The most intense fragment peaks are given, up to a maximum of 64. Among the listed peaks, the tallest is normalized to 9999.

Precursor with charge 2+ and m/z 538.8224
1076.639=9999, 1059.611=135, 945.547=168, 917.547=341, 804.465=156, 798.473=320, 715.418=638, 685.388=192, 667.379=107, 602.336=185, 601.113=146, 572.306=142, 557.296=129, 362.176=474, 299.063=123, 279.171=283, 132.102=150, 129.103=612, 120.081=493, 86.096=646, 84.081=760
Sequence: LSKQDLLFL (prob. 0.70); else KADEKIIFL (prob. 0.15)
Peaks accounted for (best match): 84.08 immonium K-NH3 | 86.10 immonium L/I | 120.08 immonium F | 132.10 y1 | 279.17 y2 | 572.31 b5 | 667.38 b6-H2O | 685.39 b6 | 798.47 b7 | 917.55 a8 | 945.55 b8 | 1076.64 prec

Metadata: The sample derives from Homo sapiens. Conditions of this sample: run type: fraction series; strain: SK-N-MC expressing HLA-A*02:01; material: cells; health: Ewing sarcoma; treatment: untreated; extract: HLA class I peptides (bb7.2 immunoprecipitation); fraction: 7. Undigested sample; no protease applied. The mass spectrometer used for acquisition was Orbitrap Fusion.